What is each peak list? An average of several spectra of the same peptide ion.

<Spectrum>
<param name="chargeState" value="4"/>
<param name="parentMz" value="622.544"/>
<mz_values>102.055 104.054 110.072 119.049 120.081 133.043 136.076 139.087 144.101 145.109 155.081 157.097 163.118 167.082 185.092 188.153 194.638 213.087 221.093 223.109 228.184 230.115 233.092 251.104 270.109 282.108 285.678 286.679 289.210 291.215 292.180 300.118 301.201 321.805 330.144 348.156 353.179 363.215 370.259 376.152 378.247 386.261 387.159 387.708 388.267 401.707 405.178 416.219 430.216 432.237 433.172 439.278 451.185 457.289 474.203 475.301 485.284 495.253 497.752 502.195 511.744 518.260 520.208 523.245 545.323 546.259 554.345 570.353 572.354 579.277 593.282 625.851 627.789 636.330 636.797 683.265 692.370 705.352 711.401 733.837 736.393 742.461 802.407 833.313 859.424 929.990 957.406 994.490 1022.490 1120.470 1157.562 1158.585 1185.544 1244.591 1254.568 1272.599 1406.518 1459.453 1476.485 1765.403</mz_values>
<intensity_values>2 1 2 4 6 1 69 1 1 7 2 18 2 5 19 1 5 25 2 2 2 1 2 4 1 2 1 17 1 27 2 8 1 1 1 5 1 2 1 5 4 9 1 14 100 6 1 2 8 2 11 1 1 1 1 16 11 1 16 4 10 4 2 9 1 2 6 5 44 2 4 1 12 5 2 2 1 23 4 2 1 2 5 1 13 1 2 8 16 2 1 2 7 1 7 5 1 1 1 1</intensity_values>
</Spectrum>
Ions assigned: 388.267: y_2, 136.076: Imm-Y, 572.354: y_4, 291.215: y_1, 213.087: PD internal, 705.352: b_5-H3PO4, 185.092: SP internal, 157.097: SP-CO internal, 286.679: y_4^2, 1022.490: b_8-H3PO4, 475.301: y_3, 859.424: b_7-H3PO4, 433.172: PDYG internal, 523.245: b_3, 300.118: SPD internal, 145.109: cleaved tag, 1185.544: b_9-H3PO4, 120.081: Imm-F, 554.345: y_4-H2O, 376.152: PDY internal, 194.638: y_2^2, 167.082: SP-H2O internal, 1272.599: b_10-H3PO4, 802.407: b_6-H3PO4, 348.156: YSP internal, 636.330: b_4, 251.104: YS internal, 363.215: b_2, 292.180: b_1, 742.461: y_6, 155.081: PG internal, 1120.470: b_8, 223.109: YS-CO internal, 546.259: PDYGI internal, 957.406: b_7, 233.092: YS-H2O internal, 221.093: GY internal, 282.108: SPD-H2O internal, 495.253: a_3, 457.289: y_3-H2O, 330.144: YSP-H2O internal, 370.259: y_2-H2O, 133.043: Imm-C(cam)
Leading candidate: [+144.1021]-FAC[+57.0215]LS[+79.9663]PGYYSPDYGIPSPK[+144.1021] (99%)
PTMs: an iTRAQ 4-plex tag on the N-terminus, carbamidomethylation on C3, phosphorylation on S5 and an iTRAQ 4-plex tag on K19
Elemental formula: C107[13C]6H164N23[15N]2O34PS
Calculated mass: 2486.1473 Da
Source protein: Ankyrin repeat domain-containing protein 11 (Ankrd11, E9Q4F7)

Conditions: The origin of the sample is Mus musculus. Peptide fragmentation: HCD.